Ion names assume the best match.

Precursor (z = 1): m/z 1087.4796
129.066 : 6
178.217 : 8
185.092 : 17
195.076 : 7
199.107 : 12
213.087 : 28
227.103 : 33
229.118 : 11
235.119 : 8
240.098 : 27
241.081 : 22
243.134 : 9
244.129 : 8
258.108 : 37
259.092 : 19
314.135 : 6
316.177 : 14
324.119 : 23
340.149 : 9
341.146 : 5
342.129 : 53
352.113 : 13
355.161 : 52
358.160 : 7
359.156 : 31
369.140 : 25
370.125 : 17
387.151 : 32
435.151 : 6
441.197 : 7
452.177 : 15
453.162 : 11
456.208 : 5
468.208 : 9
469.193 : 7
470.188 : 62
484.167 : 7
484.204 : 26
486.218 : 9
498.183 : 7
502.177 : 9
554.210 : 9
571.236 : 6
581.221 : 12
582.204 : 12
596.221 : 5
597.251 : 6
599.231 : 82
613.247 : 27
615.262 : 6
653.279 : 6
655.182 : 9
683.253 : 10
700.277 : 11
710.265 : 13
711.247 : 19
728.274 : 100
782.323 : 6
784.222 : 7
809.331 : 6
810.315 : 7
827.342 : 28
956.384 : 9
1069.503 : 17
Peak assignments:
213.087  b2
342.129  b3
470.188  b4
599.231  b5
728.274  b6
827.342  b7
956.384  b8
243.134  y2-H2O
452.177  b4-H2O
453.162  b4-NH3
581.221  b5-H2O
582.204  b5-NH3
710.265  b6-H2O
711.247  b6-NH3
809.331  b7-H2O
810.315  b7-NH3
185.092  a2
314.135  a3
571.236  a5
700.277  a6
199.107  int(PE-CO)
227.103  int(PE)
229.118  int(EV)
240.098  int(EQ-H2O)
241.081  int(EE-H2O)
258.108  int(EQ)
259.092  int(EE)
340.149  int(EEV-H2O)
355.161  int(PEQ)
358.160  int(EEV)
369.140  int(EQE-H2O)
387.151  int(EQE)
484.204  int(PEQE)
486.218  int(QEEV)
613.247  int(PEQEE)
First choice: DPEQEEVEL
ID confidence: 0.99
PTMs: none
Explained intensity: 75%
Species: Homo sapiens
Measured neutral mass: 1086.472 Da

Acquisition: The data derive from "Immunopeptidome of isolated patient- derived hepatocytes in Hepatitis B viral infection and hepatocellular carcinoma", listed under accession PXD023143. In terms of species, the sample is from Homo sapiens. Experimental condition: extract: HLA-I bound peptides (immunoprecipitation). Enzyme field: none; sample not digested. Acquisition details: instrument Orbitrap Fusion Lumos, fragmentation HCD.